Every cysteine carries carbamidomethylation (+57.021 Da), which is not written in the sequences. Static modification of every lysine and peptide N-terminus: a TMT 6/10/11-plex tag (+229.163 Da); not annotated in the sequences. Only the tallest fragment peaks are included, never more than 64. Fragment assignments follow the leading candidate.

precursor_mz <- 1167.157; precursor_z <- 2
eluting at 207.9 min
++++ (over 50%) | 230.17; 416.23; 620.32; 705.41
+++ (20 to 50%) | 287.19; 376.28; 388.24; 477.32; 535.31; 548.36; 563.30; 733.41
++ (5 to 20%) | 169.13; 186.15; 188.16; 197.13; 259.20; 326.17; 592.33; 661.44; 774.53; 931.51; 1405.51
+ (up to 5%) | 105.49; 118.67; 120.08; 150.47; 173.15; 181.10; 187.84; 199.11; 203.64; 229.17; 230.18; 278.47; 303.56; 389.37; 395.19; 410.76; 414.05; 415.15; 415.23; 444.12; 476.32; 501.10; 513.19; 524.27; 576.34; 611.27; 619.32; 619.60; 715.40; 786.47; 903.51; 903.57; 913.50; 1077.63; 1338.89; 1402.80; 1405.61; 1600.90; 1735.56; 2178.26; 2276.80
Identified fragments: 376.28 y1 +K; 477.32 y2 +T; 548.36 y3 +A; 661.44 y4 +L; 774.53 y5 +L; 903.57 y6 +E; 1077.63 y8 +SS; 1402.80 y11 +PVE; 1600.90 y13 +PT; 287.19 b1 +G; 416.23 b2 +E; 563.30 b3 +F; 620.32 b4 +G; 733.41 b5 +L; 931.51 b7 +PT; 715.40 b5-H2O; 913.50 b7-H2O; 259.20 a1; 388.24 a2; 535.31 a3; 592.33 a4; 705.41 a5; 903.51 a7; 169.13 int PV-CO; 181.10 int PT-H2O; 197.13 int PV; 199.11 int PT; 326.17 int PVE; 415.23 int FGLP; 524.27 int PTPVE; 120.08 immonium F; 230.17 intact tag
Leading candidate: GEFGLPTPVESSELLATK
Match confidence: 0.99
Modified residues: only the fixed ones; Theoretical neutral mass: 2332.2932 Da; Intensity explained: 87%; Bond coverage: 13 of 17; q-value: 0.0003; Neutral mass: 2332.299 Da; Residues the ladder does not order: P6-T7, P8-E10

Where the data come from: The sample material stems from Emiliania huxleyi. Protease used: trypsin. Precursors were fragmented using HCD; instrument: Q Exactive HF.